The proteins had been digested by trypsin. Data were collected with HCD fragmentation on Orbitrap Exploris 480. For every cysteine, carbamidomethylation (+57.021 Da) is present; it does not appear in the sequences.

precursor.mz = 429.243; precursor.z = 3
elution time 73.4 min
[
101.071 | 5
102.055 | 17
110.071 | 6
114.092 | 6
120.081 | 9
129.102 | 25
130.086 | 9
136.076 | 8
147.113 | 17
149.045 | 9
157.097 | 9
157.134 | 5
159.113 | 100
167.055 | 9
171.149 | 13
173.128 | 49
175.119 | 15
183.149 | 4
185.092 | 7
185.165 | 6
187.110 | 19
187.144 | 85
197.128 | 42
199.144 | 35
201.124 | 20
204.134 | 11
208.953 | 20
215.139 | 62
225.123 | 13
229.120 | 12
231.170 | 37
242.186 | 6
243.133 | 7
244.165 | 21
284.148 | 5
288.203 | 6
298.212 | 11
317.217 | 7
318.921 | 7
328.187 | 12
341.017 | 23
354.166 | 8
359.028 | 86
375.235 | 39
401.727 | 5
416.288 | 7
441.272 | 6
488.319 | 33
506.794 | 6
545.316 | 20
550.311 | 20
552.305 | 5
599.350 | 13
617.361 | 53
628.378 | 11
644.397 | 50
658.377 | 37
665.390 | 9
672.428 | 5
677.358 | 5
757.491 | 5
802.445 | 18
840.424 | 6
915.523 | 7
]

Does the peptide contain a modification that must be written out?
None.

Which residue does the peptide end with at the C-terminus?
Residue: lysine (K).

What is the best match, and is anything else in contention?
SVSPIHIEYLK
Estimated probability: 99%

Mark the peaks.
Imm-E (102.055), Imm-H (110.071), y1-H2O (129.102), y1-NH3 (130.086), Imm-Y (136.076), y1 (147.113), a2 (159.113), b2 (187.110), y2-H2O (242.186), y6++ (401.727), y8++ (506.794), y9++ (550.311), y4 (552.305), y5 (665.390), y6 (802.445), y7 (915.523)